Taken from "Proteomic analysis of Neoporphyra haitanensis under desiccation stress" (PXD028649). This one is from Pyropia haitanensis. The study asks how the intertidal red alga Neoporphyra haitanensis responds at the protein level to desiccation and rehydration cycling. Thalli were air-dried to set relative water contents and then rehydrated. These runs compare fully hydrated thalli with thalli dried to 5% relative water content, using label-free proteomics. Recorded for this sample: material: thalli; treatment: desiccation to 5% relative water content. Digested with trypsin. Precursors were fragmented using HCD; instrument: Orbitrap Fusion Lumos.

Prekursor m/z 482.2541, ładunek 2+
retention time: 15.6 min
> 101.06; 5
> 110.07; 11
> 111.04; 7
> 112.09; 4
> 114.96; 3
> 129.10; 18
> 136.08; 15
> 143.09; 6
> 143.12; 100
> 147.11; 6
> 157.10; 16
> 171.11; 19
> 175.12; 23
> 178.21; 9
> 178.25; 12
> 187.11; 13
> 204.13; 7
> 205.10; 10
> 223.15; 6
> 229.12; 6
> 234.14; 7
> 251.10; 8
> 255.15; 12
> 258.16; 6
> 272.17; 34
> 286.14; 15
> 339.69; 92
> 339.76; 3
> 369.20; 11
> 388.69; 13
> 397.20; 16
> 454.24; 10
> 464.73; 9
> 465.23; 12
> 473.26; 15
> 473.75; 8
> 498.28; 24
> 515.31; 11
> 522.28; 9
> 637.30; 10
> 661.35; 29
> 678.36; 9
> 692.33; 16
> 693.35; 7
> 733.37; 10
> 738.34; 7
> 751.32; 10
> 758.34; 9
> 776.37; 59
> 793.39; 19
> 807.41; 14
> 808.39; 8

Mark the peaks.
y1 (175.12); y2 (272.17); y4 (515.31); y4(2+) (258.16); y5 (678.36); y5(2+) (339.69); y6 (793.39); y6(2+) (397.20); b2 (171.11); b3 (286.14); b6 (692.33); y2-NH3 (255.15); y4-NH3 (498.28); y5-NH3 (661.35); y6-NH3 (776.37); y6-NH3(2+) (388.69); a2 (143.12); parent-NH3(2+) (473.75); int(YS) (251.10); imm(R-NH3) (112.09); imm(Y) (136.08)

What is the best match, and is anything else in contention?
GIDYSRPR - 95%

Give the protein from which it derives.
Uncharacterized protein (I4F81_000496, A0ACC3BIZ8, Pyropia yezoensis), residues 57 to 64.

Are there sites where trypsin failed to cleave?
No missed cleavages.